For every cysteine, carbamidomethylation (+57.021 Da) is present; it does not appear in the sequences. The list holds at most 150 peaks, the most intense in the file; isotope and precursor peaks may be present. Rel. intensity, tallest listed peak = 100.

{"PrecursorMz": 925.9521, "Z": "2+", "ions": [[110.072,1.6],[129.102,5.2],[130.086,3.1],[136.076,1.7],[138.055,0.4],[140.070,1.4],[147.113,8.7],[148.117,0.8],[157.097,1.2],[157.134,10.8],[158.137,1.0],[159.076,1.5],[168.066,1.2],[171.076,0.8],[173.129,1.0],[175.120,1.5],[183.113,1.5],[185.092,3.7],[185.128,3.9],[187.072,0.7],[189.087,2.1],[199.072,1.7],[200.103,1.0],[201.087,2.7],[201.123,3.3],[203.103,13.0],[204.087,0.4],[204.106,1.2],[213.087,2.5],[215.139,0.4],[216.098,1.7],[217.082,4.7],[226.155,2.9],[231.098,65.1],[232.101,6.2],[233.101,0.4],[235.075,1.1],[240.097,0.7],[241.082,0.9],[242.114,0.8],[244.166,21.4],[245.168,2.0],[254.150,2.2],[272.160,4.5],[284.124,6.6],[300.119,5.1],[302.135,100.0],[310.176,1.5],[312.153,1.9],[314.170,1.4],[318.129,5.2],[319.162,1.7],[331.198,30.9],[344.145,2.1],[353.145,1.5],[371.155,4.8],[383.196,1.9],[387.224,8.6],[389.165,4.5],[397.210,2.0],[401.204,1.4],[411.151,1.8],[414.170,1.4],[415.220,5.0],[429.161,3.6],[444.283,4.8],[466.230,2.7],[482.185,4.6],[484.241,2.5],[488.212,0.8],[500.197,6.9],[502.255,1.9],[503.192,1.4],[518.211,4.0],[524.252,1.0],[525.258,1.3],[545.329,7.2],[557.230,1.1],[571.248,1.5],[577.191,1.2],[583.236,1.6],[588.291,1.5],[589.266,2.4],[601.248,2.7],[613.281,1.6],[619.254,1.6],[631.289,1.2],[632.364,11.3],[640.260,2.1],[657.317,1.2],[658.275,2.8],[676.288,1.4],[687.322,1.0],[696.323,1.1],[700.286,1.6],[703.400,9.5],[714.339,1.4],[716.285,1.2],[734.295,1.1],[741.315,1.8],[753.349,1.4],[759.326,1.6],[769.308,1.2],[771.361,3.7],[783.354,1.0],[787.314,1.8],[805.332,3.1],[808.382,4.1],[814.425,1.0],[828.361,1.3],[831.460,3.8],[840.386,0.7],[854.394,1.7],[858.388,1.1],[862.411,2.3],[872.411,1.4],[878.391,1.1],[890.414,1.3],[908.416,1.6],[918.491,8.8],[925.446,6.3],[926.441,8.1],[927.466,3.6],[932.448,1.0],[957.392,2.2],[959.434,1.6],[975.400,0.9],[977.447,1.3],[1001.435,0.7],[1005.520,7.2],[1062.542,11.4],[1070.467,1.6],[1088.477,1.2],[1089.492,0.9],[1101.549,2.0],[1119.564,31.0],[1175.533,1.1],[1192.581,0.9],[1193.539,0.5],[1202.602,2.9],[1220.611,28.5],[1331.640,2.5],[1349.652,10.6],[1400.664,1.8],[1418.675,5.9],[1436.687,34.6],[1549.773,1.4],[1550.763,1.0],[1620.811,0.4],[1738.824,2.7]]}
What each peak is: 302.135 is b(3); 231.098 is b(2); 1436.687 is y(15); 1119.564 is y(12); 331.198 is y(3); 1220.611 is y(13); 244.166 is y(2); 203.103 is a(2); 1062.542 is y(11); 632.364 is y(6); 157.134 is int AI-CO; 1349.652 is y(14); 703.400 is y(7); 918.491 is y(9); 147.113 is y(1); 387.224 is a(4); 545.329 is y(5); 1005.520 is y(10); 284.124 is b(3)-H2O; 232.101 is b(2) isotope; 1418.675 is y(15)-H2O; 318.129 is int SET; 129.102 is y(1)-H2O; 300.119 is int SET-H2O; 415.220 is b(4); 444.283 is y(4); 217.082 is int SE; 272.160 is int AIS; 185.128 is int AI; 831.460 is y(8); 185.092 is int SP; 201.123 is int IS; 130.086 is y(1)-NH3; 226.155 is y(2)-H2O; 1202.602 is y(13)-H2O; 201.087 is int EA; 213.087 is b(2)-H2O; 484.241 is b(5)-H2O; 1331.640 is y(14)-H2O; 254.150 is int AIS-H2O; 189.087 is int ST; 1101.549 is y(12)-H2O; 245.168 is y(2) isotope; 397.210 is b(4)-H2O; 502.255 is b(5); 199.072 is int SE-H2O; 216.098 is int SQ; 613.281 is b(6)-H2O; 183.113 is int IS-H2O; 159.076 is int TG; 401.204 is int EAIS; 314.170 is y(3)-NH3; 1549.773 is y(16); 157.097 is int SP-CO; 631.289 is b(6); 204.106 is a(2) isotope; 200.103 is int QA; 814.425 is y(8)-NH3; 158.137 is int AI-CO isotope; 173.129 is int IS-CO; 1550.763 is y(16) isotope; 171.076 is int ST-H2O; 148.117 is y(1) isotope; 1620.811 is y(17); 215.139 is int TI
Putative IDs: {"TEAISETGGSSQASTISPK": "99%"}
Modifications: none; Formula: C75H127N21O33; Share of listed intensity explained: 77%; Bond coverage: 17 of 18; Order not shown by the fragments: T1-E2

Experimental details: The study's record names Spodoptera frugiperda and Trichoplusia ni. Conditions of this sample: strain: Sf21; material: cells; extract: tryptic peptides, high pH reversed-phase prefractionated; method: MaxQuant Andromeda peak list, HCD FTMS. The digesting enzyme was trypsin. Fragments with a clear isotope pattern were recalculated as singly charged ions.